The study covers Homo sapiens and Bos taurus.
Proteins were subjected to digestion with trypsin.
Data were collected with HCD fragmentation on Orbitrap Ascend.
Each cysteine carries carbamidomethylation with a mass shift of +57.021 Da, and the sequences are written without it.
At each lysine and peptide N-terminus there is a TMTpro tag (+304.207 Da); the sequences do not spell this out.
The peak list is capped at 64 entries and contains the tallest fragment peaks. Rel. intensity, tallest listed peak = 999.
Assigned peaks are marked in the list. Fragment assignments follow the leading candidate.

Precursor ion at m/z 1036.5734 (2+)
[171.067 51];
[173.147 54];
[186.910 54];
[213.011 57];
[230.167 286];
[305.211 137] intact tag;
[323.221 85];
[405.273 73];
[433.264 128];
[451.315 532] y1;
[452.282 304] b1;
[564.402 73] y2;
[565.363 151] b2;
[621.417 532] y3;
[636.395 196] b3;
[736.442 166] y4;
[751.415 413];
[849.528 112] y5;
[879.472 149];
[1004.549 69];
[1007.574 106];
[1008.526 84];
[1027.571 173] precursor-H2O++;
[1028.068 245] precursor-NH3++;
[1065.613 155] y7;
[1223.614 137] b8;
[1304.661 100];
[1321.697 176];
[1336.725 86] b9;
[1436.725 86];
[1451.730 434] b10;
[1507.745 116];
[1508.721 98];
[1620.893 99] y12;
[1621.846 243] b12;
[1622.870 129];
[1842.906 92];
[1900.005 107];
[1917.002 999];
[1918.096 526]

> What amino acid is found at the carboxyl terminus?
Lysine (K).

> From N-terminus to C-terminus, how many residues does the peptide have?
13 amino acid residues.

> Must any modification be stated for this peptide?
No, none.

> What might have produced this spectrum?
FLADQQSEIDGLK
Probability: 99%
Also possible: none